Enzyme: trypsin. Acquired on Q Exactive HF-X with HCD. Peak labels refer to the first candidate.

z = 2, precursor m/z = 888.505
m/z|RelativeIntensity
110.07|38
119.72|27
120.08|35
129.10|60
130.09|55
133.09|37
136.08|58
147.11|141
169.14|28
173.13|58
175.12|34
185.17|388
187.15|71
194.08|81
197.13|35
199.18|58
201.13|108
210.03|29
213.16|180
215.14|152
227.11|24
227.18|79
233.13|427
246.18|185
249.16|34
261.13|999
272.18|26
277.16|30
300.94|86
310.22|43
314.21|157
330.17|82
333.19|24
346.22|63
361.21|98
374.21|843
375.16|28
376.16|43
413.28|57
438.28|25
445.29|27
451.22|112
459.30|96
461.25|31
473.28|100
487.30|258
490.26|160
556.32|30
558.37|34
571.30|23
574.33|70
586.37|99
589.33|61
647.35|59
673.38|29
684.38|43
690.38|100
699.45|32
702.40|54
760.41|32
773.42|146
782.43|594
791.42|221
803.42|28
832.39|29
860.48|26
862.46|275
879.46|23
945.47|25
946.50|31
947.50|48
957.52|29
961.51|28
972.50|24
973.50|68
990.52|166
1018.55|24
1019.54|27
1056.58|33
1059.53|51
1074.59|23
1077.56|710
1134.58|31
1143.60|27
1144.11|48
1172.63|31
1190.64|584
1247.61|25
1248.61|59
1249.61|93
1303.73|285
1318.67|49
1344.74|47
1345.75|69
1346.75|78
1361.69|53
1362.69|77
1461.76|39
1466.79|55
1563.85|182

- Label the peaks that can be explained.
  147.11 → y1 +K
246.18 → y2 +V
361.21 → y3 +D
490.26 → y4 +E
589.33 → y5 +V
690.38 → y6 +T
791.42 → y7 +T
862.46 → y8 +A
990.52 → y9 +Q
1077.56 → y10 +S
1190.64 → y11 +L
1303.73 → y12 +I
1466.79 → y13 +Y
1563.85 → y14 +P
782.43 → y14²⁺
213.16 → b2 +VI
310.22 → b3 +P
473.28 → b4 +Y
586.37 → b5 +I
699.45 → b6 +L
129.10 → y1-H2O
130.09 → y1-NH3
973.50 → y9-NH3
1172.63 → y11-H2O
773.42 → y14-H2O²⁺
185.17 → a2
445.29 → a4
558.37 → a5
173.13 → internal-LS-CO
199.18 → internal-IL-CO
201.13 → internal-LS
227.18 → internal-IL
233.13 → internal-PY-CO
249.16 → internal-YI-CO
261.13 → internal-PY
277.16 → internal-YI
330.17 → internal-TVE
374.21 → internal-IPY
487.30 → internal-IPYI
574.33 → internal-PYILS
136.08 → imm Y

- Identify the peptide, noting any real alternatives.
  VIPYILSQATTVEDVK (confidence 0.99)
Likely also present: TLVVIDDASVNAEISAR (2+), giving y1 175.12, b2 215.14, b3 314.21, y3 333.19, b4 413.28, y7 760.41, y9 946.50